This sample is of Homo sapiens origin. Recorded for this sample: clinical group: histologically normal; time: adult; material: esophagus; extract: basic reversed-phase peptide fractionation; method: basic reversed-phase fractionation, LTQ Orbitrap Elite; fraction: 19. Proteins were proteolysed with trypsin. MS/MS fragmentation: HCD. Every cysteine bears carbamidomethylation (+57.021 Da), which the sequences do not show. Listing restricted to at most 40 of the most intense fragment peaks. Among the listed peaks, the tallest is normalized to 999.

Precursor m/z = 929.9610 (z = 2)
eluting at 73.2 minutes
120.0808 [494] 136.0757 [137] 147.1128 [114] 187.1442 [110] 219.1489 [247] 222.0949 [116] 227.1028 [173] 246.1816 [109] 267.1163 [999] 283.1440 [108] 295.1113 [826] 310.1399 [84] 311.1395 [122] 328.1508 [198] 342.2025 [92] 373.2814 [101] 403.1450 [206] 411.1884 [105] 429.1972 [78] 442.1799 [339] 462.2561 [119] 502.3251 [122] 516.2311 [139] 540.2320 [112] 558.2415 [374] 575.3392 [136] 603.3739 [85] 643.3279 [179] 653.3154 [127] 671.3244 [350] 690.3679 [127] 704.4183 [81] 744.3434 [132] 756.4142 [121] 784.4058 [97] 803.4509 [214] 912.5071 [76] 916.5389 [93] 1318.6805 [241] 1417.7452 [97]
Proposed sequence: MYFVN(deam)SEAILDITDVK 0.99
Modifications: deamidation on N5; Calculated mass: 1857.9070 Da; Error: +0.2 ppm; Share of listed intensity explained: 59%; Cleavages seen: 10 of 15; Organism: Homo sapiens; Residues the ladder does not order: M1-Y2, N5-A8, T13-D14
Assignments: {"147.11": "y(1)", "246.18": "y(2)", "462.26": "y(4)", "575.34": "y(5)", "690.37": "y(6)", "803.45": "y(7)", "916.54": "y(8)", "1318.68": "y(12)", "1417.75": "y(13)", "295.11": "b(2)", "442.18": "b(3)", "267.12": "a(2)", "283.14": "internal YF-CO", "311.14": "internal YF", "342.20": "internal ILD", "403.15": "internal N(deam)SEA", "120.08": "immonium F", "136.08": "immonium Y"}